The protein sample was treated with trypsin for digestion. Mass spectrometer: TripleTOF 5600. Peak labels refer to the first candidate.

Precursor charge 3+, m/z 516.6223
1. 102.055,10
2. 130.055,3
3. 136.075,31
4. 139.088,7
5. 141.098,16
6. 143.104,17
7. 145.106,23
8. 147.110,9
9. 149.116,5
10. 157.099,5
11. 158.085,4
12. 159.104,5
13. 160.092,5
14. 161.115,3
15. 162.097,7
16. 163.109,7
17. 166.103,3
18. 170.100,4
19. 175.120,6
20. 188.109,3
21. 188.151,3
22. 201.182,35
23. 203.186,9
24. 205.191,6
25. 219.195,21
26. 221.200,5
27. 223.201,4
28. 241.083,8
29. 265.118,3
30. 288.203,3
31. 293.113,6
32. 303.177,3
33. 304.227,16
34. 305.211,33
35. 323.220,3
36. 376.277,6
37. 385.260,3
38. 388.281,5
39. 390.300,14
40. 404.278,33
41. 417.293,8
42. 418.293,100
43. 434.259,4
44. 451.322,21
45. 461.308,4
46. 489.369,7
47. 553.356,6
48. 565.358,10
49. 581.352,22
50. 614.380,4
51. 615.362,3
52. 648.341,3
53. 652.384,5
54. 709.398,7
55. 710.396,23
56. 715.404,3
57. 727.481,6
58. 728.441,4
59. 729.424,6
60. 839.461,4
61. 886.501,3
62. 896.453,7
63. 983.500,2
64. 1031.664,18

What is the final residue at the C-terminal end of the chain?
Lysine [K].

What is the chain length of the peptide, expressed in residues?
The peptide is 8 residues long.

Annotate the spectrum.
{"102.055": "imm. E", "136.075": "imm. Y", "305.211": "tag ion", "390.300": "a1", "418.293": "b1", "451.322": "y1", "553.356": "a2", "565.358": "y2", "581.352": "b2", "652.384": "y3", "709.398": "y4", "710.396": "b3", "839.461": "b4", "896.453": "b5", "983.500": "b6"}

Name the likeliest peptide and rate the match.
1. [iTRAQ8plex]-LYEEGSNK[iTRAQ8plex] [99%]

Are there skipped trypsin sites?
None.

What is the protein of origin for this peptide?
Proteasome subunit alpha type-3 (PSMA3, P25788), residues 58 to 65.

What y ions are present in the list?
y1, y2, y3 and y4.